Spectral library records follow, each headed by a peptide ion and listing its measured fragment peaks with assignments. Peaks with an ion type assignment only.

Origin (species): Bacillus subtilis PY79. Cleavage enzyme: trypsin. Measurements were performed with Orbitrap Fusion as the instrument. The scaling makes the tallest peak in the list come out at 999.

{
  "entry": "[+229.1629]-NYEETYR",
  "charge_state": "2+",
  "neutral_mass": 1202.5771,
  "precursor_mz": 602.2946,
  "masses": [102.055,136.076,158.093,175.119,230.171,321.157,338.183,344.214,439.231,479.283,507.278,568.275,608.327,636.322,737.370,765.365,838.418,848.402,860.382,866.413,1203.590],
  "heights": [89,458,131,446,824,159,76,215,181,110,239,169,110,424,150,543,123,137,151,251,999],
  "annotation": ["imm(E)","imm(Y)","y1-NH3","y1","tag ion","y2-NH3","y2","b1","y3","a2","b2","y4","a3","b3","a4","b4","a5","b5-H2O","y6","b5","precursor"]
}
Probability correct: 99%

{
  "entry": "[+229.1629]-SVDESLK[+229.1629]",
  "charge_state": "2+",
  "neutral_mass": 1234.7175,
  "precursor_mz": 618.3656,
  "masses": [230.171,289.208,317.203,376.276,388.277,416.271,489.361,531.299,576.394,660.342,705.436,747.375,820.464,832.462,860.458,919.530,1235.727],
  "heights": [718,47,111,460,44,54,80,275,89,110,143,133,84,50,62,50,999],
  "annotation": ["tag ion","a1","b1","y1","a2","b2","y2","b3","y3","b4","y4","b5","y5","a6","b6","y6","precursor"]
}
Probability correct: 99%

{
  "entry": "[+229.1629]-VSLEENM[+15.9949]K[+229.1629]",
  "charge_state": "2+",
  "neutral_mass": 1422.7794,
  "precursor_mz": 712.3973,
  "masses": [230.171,301.244,329.239,376.277,416.272,459.314,529.356,573.357,658.399,680.400,702.400,787.442,831.443,873.489,901.485,944.527,1031.559],
  "heights": [969,292,229,412,201,96,100,116,218,999,127,176,116,120,175,78,314],
  "annotation": ["tag ion","a1","b1","y1","b2","y2-CH4SO","b3","y3-CH4SO","b4","precursor-CH4SO²⁺","y4-CH4SO","b5","y5-CH4SO","a6","b6","y6-CH4SO","y7-CH4SO"]
}
Probability correct: 99%